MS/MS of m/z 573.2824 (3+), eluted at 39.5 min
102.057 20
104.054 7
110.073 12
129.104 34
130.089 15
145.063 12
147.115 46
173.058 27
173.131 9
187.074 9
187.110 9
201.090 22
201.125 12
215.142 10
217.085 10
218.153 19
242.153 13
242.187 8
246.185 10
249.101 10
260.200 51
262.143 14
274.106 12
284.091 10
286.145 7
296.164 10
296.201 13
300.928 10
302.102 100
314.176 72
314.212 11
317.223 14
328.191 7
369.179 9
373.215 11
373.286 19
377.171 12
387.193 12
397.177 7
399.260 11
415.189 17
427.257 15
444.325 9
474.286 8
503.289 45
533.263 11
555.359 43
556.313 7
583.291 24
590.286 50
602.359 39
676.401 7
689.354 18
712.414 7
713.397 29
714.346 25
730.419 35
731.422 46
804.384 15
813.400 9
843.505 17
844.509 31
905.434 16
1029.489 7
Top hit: TTHTAAMVTDVGGVDDK
Reliability: confident
Modified residues: none | Theoretical neutral mass: 1716.7989 Da | Error: +15.4 ppm | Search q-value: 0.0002 | Protein: BMP family protein (RAK27_06530, A0AAW9JUP6) | Location: 40-56 | Precursor neutral mass: 1716.825 Da
Annotation: y6 at 590.286, y1 at 147.115, y1-H2O at 129.104, b6 at 583.291, y7 at 689.354, y9 at 905.434, y1-NH3 at 130.089, y8 at 804.384, y2 at 262.143, y3 at 377.171, imm. H at 110.073, y5 at 533.263, b8 at 813.400, imm. M at 104.054, b10 at 1029.489
Further peaks fit a co-eluting peptide: NGEIQVGEVAK, 2+, precursor 572.31. Ions: y2 at 218.153, y3 at 317.223, y5 at 503.289, y6 at 602.359, y7 at 730.419, y8 at 843.505

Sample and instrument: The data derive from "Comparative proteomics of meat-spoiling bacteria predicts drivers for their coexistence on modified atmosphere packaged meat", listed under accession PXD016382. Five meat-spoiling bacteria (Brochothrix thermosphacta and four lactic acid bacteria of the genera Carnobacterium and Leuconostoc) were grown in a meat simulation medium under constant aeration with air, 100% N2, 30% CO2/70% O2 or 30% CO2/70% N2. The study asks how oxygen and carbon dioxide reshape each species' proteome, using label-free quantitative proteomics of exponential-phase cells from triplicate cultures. Sample details: material: bacterial cells; medium: meat simulation medium; time: exponential growth phase. The protein sample was treated with trypsin for digestion. Measured on Q Exactive HF-X (HCD).